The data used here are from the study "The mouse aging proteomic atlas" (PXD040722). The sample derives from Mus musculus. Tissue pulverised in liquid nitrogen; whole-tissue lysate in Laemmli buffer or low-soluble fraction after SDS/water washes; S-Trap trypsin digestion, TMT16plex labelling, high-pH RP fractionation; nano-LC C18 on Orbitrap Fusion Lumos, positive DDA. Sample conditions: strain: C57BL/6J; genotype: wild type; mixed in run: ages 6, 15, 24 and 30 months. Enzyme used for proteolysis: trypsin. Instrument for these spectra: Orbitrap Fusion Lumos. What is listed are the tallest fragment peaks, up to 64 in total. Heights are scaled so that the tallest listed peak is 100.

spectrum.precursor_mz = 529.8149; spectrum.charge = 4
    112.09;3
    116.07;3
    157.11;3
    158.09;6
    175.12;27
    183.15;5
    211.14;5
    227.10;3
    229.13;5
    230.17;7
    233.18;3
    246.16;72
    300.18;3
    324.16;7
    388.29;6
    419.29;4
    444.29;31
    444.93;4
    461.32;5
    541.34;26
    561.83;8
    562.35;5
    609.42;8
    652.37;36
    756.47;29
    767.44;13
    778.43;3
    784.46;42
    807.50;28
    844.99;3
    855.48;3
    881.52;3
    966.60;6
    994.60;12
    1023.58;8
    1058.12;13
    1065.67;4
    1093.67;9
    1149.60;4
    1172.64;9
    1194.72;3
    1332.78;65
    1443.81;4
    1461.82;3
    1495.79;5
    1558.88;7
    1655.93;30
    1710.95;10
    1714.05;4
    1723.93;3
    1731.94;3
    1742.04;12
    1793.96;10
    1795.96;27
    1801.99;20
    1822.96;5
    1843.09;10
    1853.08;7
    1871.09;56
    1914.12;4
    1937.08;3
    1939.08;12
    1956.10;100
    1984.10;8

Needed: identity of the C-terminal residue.
R, that is, arginine.

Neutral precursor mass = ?
It is 2115.230 Da, since (m/z − 1.00728) × 4 gives that value.

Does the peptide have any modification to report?
Yes. To be listed: a TMTpro tag on the N-terminus and a TMTpro tag on K10.

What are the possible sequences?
{"[+304.2071]-RPPEPLVTDK[+304.2071]EAR": "near certain"}

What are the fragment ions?
ion	m/z
y1 +R	175.12
y2 +A	246.16
y4 +K[+304.2071]E	807.50
y6 +TD	1023.58
y7++ +V	561.83
y9 +PL	1332.78
y9+++	444.93
y10 +E	1461.82
y11 +P	1558.88
y12 +P	1655.93
b1 +[+304.2071]-R	461.32
b4 +PPE	784.46
b5 +P	881.52
b6 +L	994.60
b7 +V	1093.67
b8 +T	1194.72
b10 +DK[+304.2071]	1742.04
b11 +E	1871.09
y1-H2O	157.11
y1-NH3	158.09
y2-NH3	229.13
y10-H2O	1443.81
b2-NH3	541.34
b4-NH3	767.44
b11-H2O	1853.08
a4	756.47
a6	966.60
a7	1065.67
a10	1714.05
a11	1843.09
internal PL-CO	183.15
internal PL	211.14
internal PE	227.10
internal PPE	324.16
internal K[+304.2071]E	562.35
internal TDK[+304.2071]E	778.43
R-NH3 immonium	112.09

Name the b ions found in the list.
b1, b4, b5, b6, b7, b8, b10 and b11.

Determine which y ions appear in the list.
y1, y2, y4, y6, y7, y9, y10, y11 and y12.